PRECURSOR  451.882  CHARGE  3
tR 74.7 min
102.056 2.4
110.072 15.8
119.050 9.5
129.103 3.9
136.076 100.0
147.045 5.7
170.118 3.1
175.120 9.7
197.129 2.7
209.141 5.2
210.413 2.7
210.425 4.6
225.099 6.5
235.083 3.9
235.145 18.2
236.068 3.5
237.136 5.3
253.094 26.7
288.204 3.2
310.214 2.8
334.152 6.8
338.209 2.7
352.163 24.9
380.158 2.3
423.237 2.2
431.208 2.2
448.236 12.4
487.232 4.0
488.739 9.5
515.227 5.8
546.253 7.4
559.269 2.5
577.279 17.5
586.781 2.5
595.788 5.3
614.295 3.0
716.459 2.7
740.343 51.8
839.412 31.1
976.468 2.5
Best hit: YVDHVYEC[Carbamidomethyl]LR (confidence 99%)
Modifications: carbamidomethylation on C8 | Calculated mass: 1352.6183 Da | Cleavages seen: 9 of 9 | Protein match: Sulfide:quinone oxidoreductase, mitochondrial (Sqor, Q9VZF6) | Residues: 176-185
Ions assigned:
* 175.12 = y1+
* 288.20 = y2+
* 448.24 = y3+
* 577.28 = y4+
* 740.34 = y5+
* 839.41 = y6+
* 976.47 = y7+
* 488.74 = y7++
* 546.25 = y8++
* 595.79 = y9++
* 515.23 = b4+
* 614.30 = b5+
* 431.21 = y3-NH3+
* 559.27 = y4-H2O+
* 586.78 = y9-H2O++
* 235.15 = a2+
* 487.23 = a4+
* 209.14 = int HV-CO
* 225.10 = int DH-CO
* 237.14 = int HV
* 253.09 = int DH
* 352.16 = int VDH
* 102.06 = E immonium
* 110.07 = H immonium
* 136.08 = Y immonium

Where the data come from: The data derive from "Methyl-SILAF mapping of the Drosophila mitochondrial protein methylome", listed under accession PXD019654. The sample was taken from Drosophila melanogaster. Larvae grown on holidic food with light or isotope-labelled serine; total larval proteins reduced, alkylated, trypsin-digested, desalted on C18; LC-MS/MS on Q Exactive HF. The protein sample was treated with trypsin for digestion. The data were collected using HCD fragmentation.